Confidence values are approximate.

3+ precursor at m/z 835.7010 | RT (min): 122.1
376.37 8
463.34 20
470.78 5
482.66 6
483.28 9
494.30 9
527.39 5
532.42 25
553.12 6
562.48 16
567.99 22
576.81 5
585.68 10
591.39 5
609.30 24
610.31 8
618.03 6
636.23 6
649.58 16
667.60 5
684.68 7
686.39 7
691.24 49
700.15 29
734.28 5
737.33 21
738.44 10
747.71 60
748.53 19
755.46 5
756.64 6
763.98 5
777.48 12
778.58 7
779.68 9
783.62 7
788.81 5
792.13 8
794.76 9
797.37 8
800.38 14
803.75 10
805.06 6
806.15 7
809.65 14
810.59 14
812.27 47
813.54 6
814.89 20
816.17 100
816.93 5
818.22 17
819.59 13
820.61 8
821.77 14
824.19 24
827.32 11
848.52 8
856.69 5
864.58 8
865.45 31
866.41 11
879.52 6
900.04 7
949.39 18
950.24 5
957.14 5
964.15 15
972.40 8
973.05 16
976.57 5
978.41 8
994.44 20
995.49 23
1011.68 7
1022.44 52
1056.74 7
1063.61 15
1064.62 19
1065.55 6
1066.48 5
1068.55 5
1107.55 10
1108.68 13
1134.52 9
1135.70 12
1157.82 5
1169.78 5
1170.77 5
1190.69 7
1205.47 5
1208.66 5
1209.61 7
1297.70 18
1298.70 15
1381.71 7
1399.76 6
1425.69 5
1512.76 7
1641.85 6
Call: [TMT6plex]-DSEGC[Carbamidomethyl]WVAYTLEQQDGM[Oxidation]DR (good)
PTMs: a TMT 6/10/11-plex tag on the N-terminus, carbamidomethylation on C5 and oxidation on M17 | Formula: C101[13C]4H158N27[15N]O39S2 | Calculated mass: 2504.0787 Da | Error: +1.0 ppm | Precursor neutral mass: 2504.081 Da | Order taken from the database: D1-E3, G4-C5, W6-V7, G16-M17, D18-R19
Fragment ions: [(747.71, "b11-H2O^2+"), (691.24, "b10-H2O^2+"), (812.27, "b12-H2O^2+"), (865.45, "y7"), (700.15, "b10^2+"), (532.42, "b7^2+"), (609.30, "y5"), (567.99, "b8^2+"), (737.33, "y6"), (994.44, "y8"), (949.39, "b14^2+"), (1297.70, "b9"), (973.05, "y16^2+"), (649.58, "b9^2+"), (964.15, "y16-H2O^2+"), (1298.70, "b9 isotope"), (1063.61, "b7"), (1108.68, "b17^2+"), (866.41, "y7 isotope"), (738.44, "y6 isotope"), (1107.55, "y9"), (494.30, "y4"), (1134.52, "b8"), (864.58, "y14^2+"), (610.31, "y5 isotope"), (686.39, "y11^2+"), (1208.66, "y10"), (1425.69, "y12-NH3")]

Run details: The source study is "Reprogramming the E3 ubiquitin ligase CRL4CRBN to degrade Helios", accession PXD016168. Organism: Homo sapiens. Sample conditions: run type: fraction series; strain: Jurkat; material: cells; health: T-cell acute lymphoblastic leukemia cell line; time: 4 hours; tmt channels: vehicle (DMSO) x3, ALV1 1 µM, ALV2 1 µM; fraction: 18. The protease used was trypsin. Mass spectrometer Orbitrap Fusion Lumos, fragmentation CID. Fragment m/z values are accurate only to about 0.5.